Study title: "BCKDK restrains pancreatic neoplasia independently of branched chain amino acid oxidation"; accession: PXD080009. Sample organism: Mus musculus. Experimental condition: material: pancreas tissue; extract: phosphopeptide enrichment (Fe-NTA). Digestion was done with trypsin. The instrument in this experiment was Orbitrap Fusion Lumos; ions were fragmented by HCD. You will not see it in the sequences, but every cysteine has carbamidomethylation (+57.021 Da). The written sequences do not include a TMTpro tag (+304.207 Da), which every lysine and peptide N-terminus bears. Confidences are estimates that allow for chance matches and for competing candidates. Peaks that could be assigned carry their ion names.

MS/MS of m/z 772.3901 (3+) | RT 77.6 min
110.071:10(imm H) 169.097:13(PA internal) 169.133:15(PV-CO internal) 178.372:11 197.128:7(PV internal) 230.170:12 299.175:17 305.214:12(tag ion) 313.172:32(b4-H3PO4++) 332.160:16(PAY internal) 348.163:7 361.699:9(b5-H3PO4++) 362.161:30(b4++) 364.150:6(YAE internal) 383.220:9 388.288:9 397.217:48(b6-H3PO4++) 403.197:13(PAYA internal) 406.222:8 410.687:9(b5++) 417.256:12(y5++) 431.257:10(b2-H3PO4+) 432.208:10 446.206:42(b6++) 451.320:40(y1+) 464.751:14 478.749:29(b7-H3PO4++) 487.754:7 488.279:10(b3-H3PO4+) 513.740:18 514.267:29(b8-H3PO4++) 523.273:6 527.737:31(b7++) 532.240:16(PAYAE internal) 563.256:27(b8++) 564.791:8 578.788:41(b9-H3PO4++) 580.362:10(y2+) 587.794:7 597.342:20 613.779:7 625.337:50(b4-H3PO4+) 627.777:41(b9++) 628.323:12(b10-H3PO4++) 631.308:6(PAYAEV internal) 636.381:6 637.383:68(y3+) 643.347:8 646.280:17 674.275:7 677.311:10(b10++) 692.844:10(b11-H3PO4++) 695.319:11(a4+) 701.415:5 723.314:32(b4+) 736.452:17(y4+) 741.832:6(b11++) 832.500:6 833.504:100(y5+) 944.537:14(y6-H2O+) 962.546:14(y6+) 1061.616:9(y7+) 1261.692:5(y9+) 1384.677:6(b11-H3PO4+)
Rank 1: GS[Phospho]GHPAYAEVEPVGEK
How sure: 0.99
Lower-ranked matches: none in contention
Molecular formula: C87[13C]14H158N21[15N]4O34P; Mass error: -0.3 ppm; Bond coverage: 12 of 15; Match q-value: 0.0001; Residues the ladder does not order: G1-H4